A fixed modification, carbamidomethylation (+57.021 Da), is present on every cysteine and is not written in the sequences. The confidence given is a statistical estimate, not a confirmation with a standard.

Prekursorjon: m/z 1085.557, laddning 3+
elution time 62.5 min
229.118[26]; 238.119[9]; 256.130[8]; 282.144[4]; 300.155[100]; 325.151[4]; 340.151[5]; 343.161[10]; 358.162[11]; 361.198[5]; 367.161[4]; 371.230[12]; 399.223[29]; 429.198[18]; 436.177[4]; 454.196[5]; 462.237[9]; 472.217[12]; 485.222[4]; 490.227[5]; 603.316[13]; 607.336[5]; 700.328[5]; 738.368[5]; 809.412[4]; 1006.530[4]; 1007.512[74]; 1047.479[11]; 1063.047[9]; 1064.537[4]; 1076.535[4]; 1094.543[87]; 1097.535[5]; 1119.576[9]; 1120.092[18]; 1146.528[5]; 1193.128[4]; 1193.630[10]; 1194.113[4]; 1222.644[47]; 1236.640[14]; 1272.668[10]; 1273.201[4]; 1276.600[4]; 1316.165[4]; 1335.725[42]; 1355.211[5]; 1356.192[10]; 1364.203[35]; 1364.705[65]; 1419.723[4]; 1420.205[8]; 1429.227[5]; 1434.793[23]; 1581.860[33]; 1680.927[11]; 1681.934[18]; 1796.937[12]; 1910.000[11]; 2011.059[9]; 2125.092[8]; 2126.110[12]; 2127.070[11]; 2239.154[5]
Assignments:
- b3, 300.155
- y9, 1094.543
- y8, 1007.512
- y24++ 13C, 1364.705
- y10, 1222.644
- y11, 1335.725
- y24++, 1364.203
- y13, 1581.860
- b4, 399.223
- VE internal, 229.118
- y12, 1434.793
- y14 13C, 1681.934
- y21++, 1236.640
- y10-NH3++, 603.316
- a4, 371.230
- y18 13C, 2126.110
- EVE internal, 358.162
- y14, 1680.927
- y16, 1910.000
- y20++ 13C, 1193.630
- PSAS internal, 343.161
- SFLN internal, 462.237
- PSA-H2O internal, 238.119
- y17, 2011.059
- y18++, 1063.047
- PSA internal, 256.130
- y18, 2125.092
- y25-NH3++, 1420.205
- PSASF internal, 490.227
- y2, 361.198
- EVE-H2O internal, 340.151
- y4, 607.336
- y5, 738.368
- y20++, 1193.128
- y6, 809.412
- b3-H2O, 282.144
- y9-H2O, 1076.535
- y25-H2O++, 1419.723
- b25-NH3++, 1316.165
Peptide call: AVEVEPSASFLNTNDVFVLKSPTAMFVWR
Posterior probability: 99%
Mods: none | Calculated monoisotopic mass: 3253.6482 Da | Explained intensity: 82% | Backbone bonds with an ion: 19 of 28 | Organism: Salmo salar | Measured neutral mass: 3253.649 Da

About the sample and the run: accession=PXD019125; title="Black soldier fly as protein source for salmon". The origin of the sample is Salmo salar. Experimental condition: material: skin mucus; time: 7 weeks of feeding. Cleavage enzyme: trypsin. The fragmentation method was HCD, and the measurements were made on Q Exactive.